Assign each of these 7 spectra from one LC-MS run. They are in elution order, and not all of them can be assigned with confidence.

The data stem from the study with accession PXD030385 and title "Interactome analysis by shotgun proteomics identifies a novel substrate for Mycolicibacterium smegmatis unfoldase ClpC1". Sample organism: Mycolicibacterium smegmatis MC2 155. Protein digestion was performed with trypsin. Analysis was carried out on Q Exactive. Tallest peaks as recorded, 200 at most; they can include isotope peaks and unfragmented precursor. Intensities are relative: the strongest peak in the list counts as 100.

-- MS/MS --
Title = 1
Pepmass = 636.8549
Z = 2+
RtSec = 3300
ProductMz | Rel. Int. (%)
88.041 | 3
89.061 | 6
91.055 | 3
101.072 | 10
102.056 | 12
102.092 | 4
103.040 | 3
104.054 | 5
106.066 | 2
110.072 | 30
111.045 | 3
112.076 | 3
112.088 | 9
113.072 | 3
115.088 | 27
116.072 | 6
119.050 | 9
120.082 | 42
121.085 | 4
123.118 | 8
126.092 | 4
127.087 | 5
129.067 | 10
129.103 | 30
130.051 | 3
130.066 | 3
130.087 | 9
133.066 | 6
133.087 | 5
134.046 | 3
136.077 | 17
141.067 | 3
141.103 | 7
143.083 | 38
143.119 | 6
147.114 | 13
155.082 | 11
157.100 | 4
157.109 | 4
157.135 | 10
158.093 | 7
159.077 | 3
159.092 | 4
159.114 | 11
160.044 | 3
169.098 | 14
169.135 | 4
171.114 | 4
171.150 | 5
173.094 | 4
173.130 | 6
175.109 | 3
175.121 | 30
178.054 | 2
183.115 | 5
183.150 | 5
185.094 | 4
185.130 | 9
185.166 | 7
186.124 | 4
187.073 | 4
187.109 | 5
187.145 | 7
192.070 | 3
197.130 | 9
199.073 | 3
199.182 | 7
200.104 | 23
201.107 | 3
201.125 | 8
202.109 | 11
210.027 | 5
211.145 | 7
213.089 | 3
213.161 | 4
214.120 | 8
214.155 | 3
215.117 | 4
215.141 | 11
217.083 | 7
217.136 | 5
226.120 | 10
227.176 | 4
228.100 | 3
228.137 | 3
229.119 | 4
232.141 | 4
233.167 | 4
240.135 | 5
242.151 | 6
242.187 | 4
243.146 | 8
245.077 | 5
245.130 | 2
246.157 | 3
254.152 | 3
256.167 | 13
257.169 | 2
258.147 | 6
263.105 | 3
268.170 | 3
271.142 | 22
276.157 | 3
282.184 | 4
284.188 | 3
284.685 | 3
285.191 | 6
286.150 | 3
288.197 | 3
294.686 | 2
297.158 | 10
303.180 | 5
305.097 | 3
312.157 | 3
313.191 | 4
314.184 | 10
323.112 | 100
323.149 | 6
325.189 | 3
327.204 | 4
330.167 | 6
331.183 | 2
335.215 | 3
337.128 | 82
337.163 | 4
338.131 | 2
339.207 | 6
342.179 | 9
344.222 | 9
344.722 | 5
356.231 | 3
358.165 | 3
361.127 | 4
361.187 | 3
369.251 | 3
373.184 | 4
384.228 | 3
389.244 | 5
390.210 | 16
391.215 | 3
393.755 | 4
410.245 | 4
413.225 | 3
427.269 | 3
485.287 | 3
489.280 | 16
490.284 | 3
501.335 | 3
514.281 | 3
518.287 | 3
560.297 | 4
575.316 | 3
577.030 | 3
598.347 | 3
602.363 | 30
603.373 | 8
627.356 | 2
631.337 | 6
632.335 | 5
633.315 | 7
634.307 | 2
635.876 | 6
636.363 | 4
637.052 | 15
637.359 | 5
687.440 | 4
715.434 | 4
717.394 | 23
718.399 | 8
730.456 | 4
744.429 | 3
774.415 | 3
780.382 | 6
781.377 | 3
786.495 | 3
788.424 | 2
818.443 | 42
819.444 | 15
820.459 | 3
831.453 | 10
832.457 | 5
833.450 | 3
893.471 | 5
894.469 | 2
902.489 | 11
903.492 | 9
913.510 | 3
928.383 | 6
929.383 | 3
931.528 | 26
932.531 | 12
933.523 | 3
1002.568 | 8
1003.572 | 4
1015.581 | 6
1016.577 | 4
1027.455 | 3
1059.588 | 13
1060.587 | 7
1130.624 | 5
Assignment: AAAGALTDLVSAGR
Estimated probability: 99%
Explained intensity: 32%
Cleavages seen: 12 of 13
Order not shown by the fragments: none
Annotated peaks:
175.121: y1
232.141: y2
303.180: y3
390.210: y4
489.280: y5
602.363: y6
717.394: y7
818.443: y8
931.528: y9
1002.568: y10
1059.588: y11
1130.624: y12
143.083: b2
214.120: b3
271.142: b4
342.179: b5
157.109: y1-H2O
158.093: y1-NH3
215.117: y2-NH3
286.150: y3-NH3
373.184: y4-NH3
913.510: y9-H2O
115.088: a2
186.124: a3
243.146: a4
314.184: a5
200.104: int(AAG)
240.135: int(VSA-H2O)
242.151: int(GAL)
258.147: int(VSA)
312.157: int(LTD-H2O)
313.191: int(AGAL)
330.167: int(LTD)
88.041: D immonium
112.088: R-NH3 immonium
201.107: int(AAG)+i
391.215: y4+i
490.284: y5+i
718.399: y7+i
819.444: y8+i
932.531: y9+i
1003.572: y10+i
1060.587: y11+i

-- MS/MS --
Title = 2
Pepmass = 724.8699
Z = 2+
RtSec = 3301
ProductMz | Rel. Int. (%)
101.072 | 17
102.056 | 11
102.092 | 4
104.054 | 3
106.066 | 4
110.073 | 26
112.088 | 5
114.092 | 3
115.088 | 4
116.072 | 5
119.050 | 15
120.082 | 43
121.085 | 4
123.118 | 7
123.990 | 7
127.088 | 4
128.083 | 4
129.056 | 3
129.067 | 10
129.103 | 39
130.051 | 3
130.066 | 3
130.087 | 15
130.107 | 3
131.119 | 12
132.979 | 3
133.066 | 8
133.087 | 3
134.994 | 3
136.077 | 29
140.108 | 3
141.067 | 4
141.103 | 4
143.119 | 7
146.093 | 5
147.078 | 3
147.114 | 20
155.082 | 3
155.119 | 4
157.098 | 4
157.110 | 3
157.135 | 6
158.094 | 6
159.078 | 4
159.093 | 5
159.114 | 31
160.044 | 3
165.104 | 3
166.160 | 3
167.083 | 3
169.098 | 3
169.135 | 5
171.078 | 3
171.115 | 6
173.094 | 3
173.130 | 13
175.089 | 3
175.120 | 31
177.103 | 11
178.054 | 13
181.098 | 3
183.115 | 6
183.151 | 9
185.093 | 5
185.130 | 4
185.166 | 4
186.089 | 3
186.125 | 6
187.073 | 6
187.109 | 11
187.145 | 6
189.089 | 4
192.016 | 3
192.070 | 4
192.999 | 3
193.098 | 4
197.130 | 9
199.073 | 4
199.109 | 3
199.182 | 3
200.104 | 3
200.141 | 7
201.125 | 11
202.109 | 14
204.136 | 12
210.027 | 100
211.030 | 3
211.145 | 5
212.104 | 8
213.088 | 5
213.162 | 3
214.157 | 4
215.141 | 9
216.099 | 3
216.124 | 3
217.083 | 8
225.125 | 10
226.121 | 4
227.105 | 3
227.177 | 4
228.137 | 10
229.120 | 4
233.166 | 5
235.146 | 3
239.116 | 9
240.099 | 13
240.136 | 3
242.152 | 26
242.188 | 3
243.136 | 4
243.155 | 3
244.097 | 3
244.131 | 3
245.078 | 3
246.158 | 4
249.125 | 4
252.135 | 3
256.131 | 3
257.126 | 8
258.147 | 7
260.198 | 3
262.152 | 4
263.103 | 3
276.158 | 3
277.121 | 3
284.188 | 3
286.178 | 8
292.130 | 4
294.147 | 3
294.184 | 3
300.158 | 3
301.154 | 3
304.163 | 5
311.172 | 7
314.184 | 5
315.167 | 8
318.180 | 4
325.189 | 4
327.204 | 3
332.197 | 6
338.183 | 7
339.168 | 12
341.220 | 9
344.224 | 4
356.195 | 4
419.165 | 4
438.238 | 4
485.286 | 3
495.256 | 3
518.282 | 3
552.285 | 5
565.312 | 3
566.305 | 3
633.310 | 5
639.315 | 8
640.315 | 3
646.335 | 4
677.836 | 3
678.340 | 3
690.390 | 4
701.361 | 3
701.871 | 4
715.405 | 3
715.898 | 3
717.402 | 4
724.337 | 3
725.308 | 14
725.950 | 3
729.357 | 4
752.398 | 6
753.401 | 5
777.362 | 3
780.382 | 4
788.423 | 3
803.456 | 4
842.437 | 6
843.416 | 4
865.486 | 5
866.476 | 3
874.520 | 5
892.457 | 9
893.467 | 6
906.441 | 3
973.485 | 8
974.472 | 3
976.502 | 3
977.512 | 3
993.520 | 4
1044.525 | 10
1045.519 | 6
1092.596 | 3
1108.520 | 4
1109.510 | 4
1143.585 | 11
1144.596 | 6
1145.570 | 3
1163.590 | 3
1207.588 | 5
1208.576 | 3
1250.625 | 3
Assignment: IQVAM[Oxidation]LNVMEER
Estimated probability: 65%
Alternatives: IQVAMLNVM[Oxidation]EER [25%]
Annotated peaks (first sequence):
175.120: y1
304.163: y2
777.362: y6
1108.520: y9
1207.588: y10
242.152: b2
341.220: b3
1145.570: b10
157.110: y1-H2O
158.094: y1-NH3
973.485: y8-CH4SO
1044.525: y9-CH4SO
1143.585: y10-CH4SO
225.125: b2-NH3
214.157: a2
101.072: Q immonium
102.056: E immonium
104.054: M immonium
112.088: R-NH3 immonium
243.155: b2+i
1045.519: y9-CH4SO+i
1144.596: y10-CH4SO+i

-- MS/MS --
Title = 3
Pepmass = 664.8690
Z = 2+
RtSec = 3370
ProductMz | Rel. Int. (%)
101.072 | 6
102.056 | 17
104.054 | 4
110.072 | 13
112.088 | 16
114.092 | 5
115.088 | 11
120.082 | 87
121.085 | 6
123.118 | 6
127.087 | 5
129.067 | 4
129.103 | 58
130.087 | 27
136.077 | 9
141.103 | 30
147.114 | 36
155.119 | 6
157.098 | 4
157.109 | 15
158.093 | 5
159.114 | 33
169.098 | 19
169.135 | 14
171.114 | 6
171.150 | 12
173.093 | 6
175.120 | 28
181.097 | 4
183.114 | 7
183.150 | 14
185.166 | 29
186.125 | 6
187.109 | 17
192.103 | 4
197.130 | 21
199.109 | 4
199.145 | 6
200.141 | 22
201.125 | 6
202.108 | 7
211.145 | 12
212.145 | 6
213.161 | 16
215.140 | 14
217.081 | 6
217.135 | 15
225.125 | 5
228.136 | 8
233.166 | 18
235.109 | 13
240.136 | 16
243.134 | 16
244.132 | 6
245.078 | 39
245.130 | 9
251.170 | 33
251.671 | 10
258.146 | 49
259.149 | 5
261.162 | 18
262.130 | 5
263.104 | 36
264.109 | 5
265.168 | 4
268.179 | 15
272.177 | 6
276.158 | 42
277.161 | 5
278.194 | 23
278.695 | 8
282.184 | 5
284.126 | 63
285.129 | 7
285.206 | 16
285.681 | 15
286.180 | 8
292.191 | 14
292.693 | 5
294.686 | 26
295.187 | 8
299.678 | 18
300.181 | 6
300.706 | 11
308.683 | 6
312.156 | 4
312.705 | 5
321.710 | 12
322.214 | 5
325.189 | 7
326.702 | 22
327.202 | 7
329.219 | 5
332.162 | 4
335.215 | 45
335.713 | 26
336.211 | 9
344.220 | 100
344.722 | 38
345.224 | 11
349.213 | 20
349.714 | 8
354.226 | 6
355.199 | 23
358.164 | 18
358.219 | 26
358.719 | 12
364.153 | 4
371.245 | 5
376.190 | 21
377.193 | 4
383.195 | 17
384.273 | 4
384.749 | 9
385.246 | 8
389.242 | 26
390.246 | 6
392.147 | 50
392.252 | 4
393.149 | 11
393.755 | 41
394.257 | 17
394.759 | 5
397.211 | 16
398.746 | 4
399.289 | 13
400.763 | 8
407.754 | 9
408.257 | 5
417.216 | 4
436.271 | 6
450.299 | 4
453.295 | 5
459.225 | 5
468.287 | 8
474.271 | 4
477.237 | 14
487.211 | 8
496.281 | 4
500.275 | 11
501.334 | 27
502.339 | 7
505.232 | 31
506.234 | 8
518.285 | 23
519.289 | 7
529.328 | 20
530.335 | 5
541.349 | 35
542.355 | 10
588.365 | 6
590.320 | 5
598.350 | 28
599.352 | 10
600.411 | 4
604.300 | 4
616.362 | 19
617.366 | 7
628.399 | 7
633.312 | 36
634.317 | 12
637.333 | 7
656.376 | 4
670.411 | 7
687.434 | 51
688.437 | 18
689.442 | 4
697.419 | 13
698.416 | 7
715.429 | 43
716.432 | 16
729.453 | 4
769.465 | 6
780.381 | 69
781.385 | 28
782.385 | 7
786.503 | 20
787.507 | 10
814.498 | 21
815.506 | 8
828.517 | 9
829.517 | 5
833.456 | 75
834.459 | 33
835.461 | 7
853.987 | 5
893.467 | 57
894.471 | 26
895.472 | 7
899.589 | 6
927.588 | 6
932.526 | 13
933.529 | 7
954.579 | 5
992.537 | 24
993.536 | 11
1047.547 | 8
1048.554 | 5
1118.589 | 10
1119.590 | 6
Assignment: LPADVPVYGLER
Estimated probability: 90%
Explained intensity: 11%
Cleavages seen: 7 of 11
Order not shown by the fragments: L1-P2, P6-V7, G9-E11
Annotated peaks:
175.120: y1
474.271: y4
637.333: y5
833.456: y7
932.526: y8
1047.547: y9
1118.589: y10
211.145: b2
282.184: b3
397.211: b4
496.281: b5
157.109: y1-H2O
158.093: y1-NH3
183.150: a2
468.287: a5
102.056: E immonium
112.088: R-NH3 immonium
136.077: Y immonium
834.459: y7+i
835.461: y7+2i
933.529: y8+i
1048.554: y9+i
1119.590: y10+i

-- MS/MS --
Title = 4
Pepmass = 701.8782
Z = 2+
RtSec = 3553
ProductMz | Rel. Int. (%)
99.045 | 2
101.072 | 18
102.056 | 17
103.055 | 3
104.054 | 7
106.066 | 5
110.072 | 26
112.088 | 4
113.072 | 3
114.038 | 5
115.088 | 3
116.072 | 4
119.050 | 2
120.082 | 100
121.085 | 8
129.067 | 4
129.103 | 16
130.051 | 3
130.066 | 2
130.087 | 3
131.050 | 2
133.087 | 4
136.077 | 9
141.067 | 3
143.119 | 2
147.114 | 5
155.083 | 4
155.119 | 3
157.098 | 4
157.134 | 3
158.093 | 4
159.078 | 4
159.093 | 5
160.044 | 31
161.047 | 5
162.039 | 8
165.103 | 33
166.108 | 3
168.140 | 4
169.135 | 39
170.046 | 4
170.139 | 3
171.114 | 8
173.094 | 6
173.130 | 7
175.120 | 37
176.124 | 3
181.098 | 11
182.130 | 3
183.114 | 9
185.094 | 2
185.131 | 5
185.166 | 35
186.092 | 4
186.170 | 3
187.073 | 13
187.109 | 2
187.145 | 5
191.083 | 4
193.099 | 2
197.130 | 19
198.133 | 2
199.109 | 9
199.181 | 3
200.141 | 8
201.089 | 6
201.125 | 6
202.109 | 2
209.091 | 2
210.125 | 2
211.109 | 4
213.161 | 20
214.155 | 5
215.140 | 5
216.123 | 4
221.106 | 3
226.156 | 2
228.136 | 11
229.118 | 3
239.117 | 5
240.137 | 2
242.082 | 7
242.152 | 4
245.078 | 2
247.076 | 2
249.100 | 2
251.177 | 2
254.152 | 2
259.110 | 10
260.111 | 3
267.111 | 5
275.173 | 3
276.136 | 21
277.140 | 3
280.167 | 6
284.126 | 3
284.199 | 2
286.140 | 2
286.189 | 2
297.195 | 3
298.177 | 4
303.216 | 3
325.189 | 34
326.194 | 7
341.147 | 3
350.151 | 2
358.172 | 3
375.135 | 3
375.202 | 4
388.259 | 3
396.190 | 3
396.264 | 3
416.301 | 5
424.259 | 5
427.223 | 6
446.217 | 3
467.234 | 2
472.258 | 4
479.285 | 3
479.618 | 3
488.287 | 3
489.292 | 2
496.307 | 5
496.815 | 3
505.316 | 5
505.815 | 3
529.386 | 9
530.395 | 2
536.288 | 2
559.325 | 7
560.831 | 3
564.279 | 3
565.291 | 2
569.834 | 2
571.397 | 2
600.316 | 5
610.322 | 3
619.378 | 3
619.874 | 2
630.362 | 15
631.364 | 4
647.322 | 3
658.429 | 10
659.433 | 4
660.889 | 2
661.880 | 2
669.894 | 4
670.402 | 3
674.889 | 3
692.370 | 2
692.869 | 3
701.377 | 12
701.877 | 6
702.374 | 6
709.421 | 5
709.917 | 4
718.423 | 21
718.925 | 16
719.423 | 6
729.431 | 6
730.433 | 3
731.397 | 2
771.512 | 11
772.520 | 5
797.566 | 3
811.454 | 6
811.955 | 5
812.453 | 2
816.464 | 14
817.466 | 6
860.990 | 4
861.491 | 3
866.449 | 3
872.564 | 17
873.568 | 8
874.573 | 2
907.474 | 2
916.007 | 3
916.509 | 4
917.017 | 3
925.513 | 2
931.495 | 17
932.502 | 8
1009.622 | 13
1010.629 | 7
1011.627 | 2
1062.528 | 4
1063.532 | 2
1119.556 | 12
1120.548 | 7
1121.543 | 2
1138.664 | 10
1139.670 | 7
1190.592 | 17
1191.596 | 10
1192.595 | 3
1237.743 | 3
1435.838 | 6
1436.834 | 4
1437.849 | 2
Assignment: VLAGMDSVAALAER
Estimated probability: 99%
Explained intensity: 22%
Cleavages seen: 11 of 13
Order not shown by the fragments: V1-L2, A12-E13
Annotated peaks:
175.120: y1
375.202: y3
488.287: y4
559.325: y5
630.362: y6
729.431: y7
816.464: y8
931.495: y9
1062.528: y10
1119.556: y11
1190.592: y12
213.161: b2
284.199: b3
472.258: b5
158.093: y1-NH3
358.172: y3-NH3
185.166: a2
692.869: parent-H2O^2
701.877: parent^2
242.152: int(LAG)
260.111: int(AGM)
375.135: int(AGMD)
102.056: E immonium
104.054: M immonium
112.088: R-NH3 immonium
176.124: y1+i
186.170: a2+i
631.364: y6+i
702.374: parent^2+i
730.433: y7+i
817.466: y8+i
932.502: y9+i
1063.532: y10+i
1191.596: y12+i
1192.595: y12+2i

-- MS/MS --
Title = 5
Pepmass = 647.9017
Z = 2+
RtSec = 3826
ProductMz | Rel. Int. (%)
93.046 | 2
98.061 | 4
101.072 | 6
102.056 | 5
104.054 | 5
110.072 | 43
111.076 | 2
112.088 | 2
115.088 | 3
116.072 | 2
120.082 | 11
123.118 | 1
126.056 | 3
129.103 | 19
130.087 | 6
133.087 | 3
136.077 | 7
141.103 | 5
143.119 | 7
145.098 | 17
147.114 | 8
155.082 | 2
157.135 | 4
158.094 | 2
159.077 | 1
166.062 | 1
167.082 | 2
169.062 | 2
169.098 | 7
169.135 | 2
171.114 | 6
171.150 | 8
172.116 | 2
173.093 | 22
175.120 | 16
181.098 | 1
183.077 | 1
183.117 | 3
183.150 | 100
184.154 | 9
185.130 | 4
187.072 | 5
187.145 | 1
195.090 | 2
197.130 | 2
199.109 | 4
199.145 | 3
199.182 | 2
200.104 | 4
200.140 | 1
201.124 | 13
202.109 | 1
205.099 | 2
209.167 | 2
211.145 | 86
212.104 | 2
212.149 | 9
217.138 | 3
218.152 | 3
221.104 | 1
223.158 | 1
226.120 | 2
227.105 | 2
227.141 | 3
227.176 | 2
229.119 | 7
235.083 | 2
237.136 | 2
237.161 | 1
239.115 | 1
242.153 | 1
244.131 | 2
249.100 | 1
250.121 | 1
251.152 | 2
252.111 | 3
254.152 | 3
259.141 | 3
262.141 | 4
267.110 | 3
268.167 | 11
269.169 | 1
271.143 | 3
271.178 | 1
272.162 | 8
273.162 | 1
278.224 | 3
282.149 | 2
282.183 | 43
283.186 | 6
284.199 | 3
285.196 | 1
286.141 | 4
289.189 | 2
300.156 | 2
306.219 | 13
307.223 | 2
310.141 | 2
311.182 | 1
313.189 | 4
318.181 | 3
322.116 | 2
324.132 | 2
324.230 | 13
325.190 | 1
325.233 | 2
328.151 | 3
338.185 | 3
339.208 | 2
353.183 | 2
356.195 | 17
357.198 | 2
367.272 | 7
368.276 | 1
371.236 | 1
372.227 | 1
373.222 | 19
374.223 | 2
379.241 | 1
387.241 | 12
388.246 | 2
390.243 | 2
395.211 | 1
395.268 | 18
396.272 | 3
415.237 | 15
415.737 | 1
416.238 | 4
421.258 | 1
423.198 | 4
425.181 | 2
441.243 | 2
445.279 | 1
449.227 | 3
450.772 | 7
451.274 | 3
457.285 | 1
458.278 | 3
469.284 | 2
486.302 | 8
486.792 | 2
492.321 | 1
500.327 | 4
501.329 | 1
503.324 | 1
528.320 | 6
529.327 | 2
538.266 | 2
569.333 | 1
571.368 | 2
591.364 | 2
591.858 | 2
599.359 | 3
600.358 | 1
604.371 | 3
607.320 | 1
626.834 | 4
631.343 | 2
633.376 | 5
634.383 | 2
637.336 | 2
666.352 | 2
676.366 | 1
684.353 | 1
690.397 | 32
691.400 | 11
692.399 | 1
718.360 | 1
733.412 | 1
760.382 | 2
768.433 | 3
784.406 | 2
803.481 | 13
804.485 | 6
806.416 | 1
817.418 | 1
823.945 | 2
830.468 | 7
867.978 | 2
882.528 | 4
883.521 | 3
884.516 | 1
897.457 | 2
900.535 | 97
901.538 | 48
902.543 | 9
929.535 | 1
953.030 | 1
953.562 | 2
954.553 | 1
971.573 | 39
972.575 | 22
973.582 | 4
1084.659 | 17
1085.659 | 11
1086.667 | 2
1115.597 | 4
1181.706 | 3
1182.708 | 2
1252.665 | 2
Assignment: LPIAPIGFIPTR
Estimated probability: 99%
Explained intensity: 65%
Cleavages seen: 10 of 11
Order not shown by the fragments: P10-T11
Annotated peaks:
175.120: y1
373.222: y3
486.302: y4
633.376: y5
690.397: y6
803.481: y7
900.535: y8
450.772: y8^2
971.573: y9
1084.659: y10
1181.706: y11
591.364: y11^2
211.145: b2
324.230: b3
395.268: b4
492.321: b5
158.094: y1-NH3
259.141: y2-NH3
356.195: y3-NH3
469.284: y4-NH3
882.528: y8-H2O
953.562: y9-H2O
954.553: y9-NH3
306.219: b3-H2O
183.150: a2
367.272: a4
141.103: int(AP-CO)
143.119: int(IG-CO)
157.135: int(IA-CO)
169.098: int(AP)
171.114: int(IG)
181.098: int(PT-H2O)
185.130: int(IA)
199.109: int(PT)
205.099: int(GF)
268.167: int(PIG)
282.183: int(PIA)
318.181: int(IGF)
415.237: int(PIGF)
528.320: int(PIGFI)
112.088: R-NH3 immonium
120.082: F immonium
172.116: int(IG)+i
184.154: a2+i
212.149: b2+i
269.169: int(PIG)+i
283.186: int(PIA)+i
307.223: b3-H2O+i
325.233: b3+i
357.198: y3-NH3+i
368.276: a4+i
374.223: y3+i
396.272: b4+i
416.238: int(PIGF)+i
451.274: y8^2+i
529.327: int(PIGFI)+i
634.383: y5+i
691.400: y6+i
692.399: y6+2i
804.485: y7+i
901.538: y8+i
902.543: y8+2i
972.575: y9+i
973.582: y9+2i
1085.659: y10+i
1086.667: y10+2i
1182.708: y11+i

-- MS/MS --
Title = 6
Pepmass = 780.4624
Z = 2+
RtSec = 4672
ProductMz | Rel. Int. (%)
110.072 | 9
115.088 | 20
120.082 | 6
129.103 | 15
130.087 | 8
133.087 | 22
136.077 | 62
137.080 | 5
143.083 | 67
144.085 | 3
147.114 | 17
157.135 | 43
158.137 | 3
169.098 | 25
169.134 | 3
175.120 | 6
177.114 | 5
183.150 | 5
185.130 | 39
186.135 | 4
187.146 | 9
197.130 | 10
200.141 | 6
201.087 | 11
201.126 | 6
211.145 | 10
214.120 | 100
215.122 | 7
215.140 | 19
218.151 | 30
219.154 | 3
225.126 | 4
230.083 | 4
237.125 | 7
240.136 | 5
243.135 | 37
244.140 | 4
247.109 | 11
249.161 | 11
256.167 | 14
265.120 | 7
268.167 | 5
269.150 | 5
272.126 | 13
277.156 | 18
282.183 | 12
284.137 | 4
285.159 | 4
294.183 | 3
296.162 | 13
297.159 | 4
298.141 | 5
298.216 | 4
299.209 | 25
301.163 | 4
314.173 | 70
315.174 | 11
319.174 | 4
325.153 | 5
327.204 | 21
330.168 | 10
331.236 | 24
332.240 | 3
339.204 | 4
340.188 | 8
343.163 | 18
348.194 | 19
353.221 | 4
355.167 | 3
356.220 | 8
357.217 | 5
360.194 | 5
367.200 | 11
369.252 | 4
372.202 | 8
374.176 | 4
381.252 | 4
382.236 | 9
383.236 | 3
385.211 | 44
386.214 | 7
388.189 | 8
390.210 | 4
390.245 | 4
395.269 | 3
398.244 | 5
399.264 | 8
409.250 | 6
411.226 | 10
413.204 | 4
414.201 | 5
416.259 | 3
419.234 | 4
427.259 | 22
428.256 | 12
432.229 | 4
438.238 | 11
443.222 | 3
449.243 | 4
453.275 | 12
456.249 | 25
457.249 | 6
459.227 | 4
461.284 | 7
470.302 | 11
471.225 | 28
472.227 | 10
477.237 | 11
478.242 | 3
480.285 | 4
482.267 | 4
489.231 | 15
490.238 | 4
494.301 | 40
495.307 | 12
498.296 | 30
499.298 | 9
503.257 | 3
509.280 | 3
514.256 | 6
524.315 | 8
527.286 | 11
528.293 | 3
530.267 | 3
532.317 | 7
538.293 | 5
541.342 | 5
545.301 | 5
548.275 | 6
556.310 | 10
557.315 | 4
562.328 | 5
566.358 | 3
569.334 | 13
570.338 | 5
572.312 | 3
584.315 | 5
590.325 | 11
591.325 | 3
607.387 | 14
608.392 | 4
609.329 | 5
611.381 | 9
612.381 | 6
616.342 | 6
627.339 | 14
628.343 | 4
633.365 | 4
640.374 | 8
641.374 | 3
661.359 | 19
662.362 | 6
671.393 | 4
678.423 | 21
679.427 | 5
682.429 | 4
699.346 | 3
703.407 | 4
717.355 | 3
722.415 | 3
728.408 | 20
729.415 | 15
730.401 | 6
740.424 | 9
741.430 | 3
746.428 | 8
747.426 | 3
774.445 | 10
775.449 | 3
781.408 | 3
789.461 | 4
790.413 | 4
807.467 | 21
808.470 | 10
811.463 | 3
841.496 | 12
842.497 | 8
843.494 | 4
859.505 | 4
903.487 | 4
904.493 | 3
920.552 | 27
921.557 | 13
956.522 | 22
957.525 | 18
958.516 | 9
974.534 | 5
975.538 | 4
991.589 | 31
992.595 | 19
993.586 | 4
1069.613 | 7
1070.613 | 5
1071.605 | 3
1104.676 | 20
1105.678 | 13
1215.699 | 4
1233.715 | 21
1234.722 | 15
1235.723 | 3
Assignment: AAAIELALEALYLAK
Estimated probability: 99%
Explained intensity: 48%
Cleavages seen: 13 of 14
Order not shown by the fragments: none
Annotated peaks:
147.114: y1
218.151: y2
331.236: y3
494.301: y4
607.387: y5
678.423: y6
807.467: y7
920.552: y8
991.589: y9
1104.676: y10
1233.715: y11
143.083: b2
214.120: b3
327.204: b4
456.249: b5
569.334: b6
640.374: b7
129.103: y1-H2O
130.087: y1-NH3
200.141: y2-H2O
201.126: y2-NH3
789.461: y7-H2O
1215.699: y11-H2O
438.238: b5-H2O
115.088: a2
299.209: a4
428.256: a5
541.342: a6
256.167: int(AAI)
296.162: int(AIE-H2O)
298.216: int(LAL)
314.173: int(AIE)
348.194: int(ALY)
356.220: int(IEL)
385.211: int(AAIE)
427.259: int(AIEL)
477.237: int(EALY)
136.077: Y immonium
137.080: Y immonium+i
144.085: b2+i
215.122: b3+i
219.154: y2+i
315.174: int(AIE)+i
332.240: y3+i
386.214: int(AAIE)+i
457.249: b5+i
478.242: int(EALY)+i
495.307: y4+i
570.338: b6+i
608.392: y5+i
641.374: b7+i
679.427: y6+i
808.470: y7+i
921.557: y8+i
992.595: y9+i
1105.678: y10+i
1234.722: y11+i
1235.723: y11+2i

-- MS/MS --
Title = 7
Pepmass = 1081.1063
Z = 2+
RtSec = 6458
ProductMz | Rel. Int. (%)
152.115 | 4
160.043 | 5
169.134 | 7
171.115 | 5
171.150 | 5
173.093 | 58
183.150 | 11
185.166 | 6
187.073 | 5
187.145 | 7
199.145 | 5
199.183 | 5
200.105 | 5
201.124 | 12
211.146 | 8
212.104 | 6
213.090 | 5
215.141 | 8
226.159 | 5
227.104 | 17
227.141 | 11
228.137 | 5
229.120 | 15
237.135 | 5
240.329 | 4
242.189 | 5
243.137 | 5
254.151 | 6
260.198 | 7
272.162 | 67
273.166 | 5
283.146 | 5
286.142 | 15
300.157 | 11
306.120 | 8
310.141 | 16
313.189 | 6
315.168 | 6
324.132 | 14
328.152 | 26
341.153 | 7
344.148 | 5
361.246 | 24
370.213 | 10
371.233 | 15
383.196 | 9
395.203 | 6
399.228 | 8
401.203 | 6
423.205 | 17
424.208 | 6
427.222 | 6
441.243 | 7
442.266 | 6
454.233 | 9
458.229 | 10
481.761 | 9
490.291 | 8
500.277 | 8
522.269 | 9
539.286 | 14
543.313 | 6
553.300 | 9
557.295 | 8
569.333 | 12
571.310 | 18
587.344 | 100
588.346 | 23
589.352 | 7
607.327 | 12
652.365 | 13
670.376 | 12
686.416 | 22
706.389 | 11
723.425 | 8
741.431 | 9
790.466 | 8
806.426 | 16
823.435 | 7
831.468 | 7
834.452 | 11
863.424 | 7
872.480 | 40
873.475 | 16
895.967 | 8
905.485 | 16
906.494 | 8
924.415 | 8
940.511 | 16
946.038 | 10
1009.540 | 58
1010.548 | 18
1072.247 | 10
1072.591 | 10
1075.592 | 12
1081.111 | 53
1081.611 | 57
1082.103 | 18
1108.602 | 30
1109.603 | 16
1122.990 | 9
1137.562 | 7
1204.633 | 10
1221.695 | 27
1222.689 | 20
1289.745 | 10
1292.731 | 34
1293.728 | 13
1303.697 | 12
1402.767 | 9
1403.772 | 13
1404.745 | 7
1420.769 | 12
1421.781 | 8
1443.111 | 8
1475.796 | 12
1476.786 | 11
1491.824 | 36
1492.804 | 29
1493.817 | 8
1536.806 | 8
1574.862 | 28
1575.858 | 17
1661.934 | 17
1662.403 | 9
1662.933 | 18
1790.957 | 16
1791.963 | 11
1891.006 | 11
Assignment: TAVVEGLAQAIVHGEVPETLK
Estimated probability: 99%
Explained intensity: 70%
Cleavages seen: 17 of 20
Order not shown by the fragments: T1-A2, G14-E15, L20-K21
Annotated peaks:
260.198: y2
361.246: y3
490.291: y4
587.344: y5
686.416: y6
872.480: y8
1009.540: y9
1108.602: y10
1221.695: y11
1292.731: y12
1420.769: y13
1491.824: y14
1661.934: y16
831.468: y16^2
1790.957: y17
173.093: b2
272.162: b3
371.233: b4
500.277: b5
557.295: b6
670.376: b7
940.511: b10
1289.745: b13
1475.796: b15
1574.862: b16
242.189: y2-H2O
569.333: y5-H2O
1402.767: y13-H2O
1403.772: y13-NH3
254.151: b3-H2O
539.286: b6-H2O
652.365: b7-H2O
1072.591: parent-NH3^2
1081.111: parent^2
171.115: int(AV)
171.150: int(VV-CO)
187.073: int(EG)
187.145: int(TL-CO)
199.145: int(VV)
200.105: int(AQ)
201.124: int(VE-CO)
215.141: int(TL)
227.104: int(PE)
229.120: int(VE)
237.135: int(VH)
286.142: int(VEG)
300.157: int(EGL)
306.120: int(HGE-H2O)
310.141: int(PET-H2O)
313.189: int(LAQ)
324.132: int(HGE)
328.152: int(PET)
370.213: int(GLAQ)
383.196: int(GEVP)
399.228: int(AVVE)
427.222: int(VPET)
273.166: b3+i
588.346: y5+i
589.352: y5+2i
1010.548: y9+i
1081.611: parent^2+i
1082.103: parent^2+2i
1109.603: y10+i
1222.689: y11+i
1293.728: y12+i
1421.781: y13+i
1575.858: b16+i
1662.933: y16+i
1791.963: y17+i